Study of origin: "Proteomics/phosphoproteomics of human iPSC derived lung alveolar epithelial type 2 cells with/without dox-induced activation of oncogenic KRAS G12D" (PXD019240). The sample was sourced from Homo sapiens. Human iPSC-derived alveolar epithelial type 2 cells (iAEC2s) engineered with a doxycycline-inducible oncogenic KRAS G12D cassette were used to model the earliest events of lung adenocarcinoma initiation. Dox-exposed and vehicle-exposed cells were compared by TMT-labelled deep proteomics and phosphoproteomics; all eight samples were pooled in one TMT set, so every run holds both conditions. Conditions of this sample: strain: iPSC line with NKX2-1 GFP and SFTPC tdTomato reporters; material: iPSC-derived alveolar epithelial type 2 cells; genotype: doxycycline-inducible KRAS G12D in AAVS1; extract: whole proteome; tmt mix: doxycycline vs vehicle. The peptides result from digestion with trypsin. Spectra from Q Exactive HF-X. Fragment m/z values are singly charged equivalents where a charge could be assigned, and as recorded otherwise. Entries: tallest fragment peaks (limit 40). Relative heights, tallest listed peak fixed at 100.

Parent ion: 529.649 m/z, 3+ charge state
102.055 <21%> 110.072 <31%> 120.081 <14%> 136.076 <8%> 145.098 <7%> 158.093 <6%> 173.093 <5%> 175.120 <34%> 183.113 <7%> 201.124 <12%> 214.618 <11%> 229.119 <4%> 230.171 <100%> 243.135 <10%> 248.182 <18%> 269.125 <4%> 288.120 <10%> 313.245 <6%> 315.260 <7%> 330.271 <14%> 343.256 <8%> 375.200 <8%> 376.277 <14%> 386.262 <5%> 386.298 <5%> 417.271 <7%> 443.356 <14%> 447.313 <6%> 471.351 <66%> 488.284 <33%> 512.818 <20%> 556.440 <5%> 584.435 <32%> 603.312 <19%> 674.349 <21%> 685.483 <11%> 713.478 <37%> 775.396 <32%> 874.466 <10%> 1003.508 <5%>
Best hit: K[+229.1629]LLEVTADLAER
Certainty: confident
Mods: a TMT 6/10/11-plex tag on K1; Calculated monoisotopic mass: 1585.9242 Da; Explained intensity: 76%; Protein's organism: Homo sapiens; Precursor neutral mass: 1585.925 Da; Residues whose order the peaks leave open: K1-L2, A10-E11
Fragment matches: 175.12 y1; 375.20 y3; 488.28 y4; 603.31 y5; 674.35 y6; 775.40 y7; 874.47 y8; 1003.51 y9; 471.35 b2; 584.44 b3; 713.48 b4; 158.09 y1-NH3; 330.27 a1; 443.36 a2; 556.44 a3; 685.48 a4; 145.10 int TA-CO; 173.09 int TA; 183.11 int VT-H2O; 201.12 int VT; 229.12 int EV; 243.14 int LE; 288.12 int TAD; 102.06 immonium E; 230.17 cleaved tag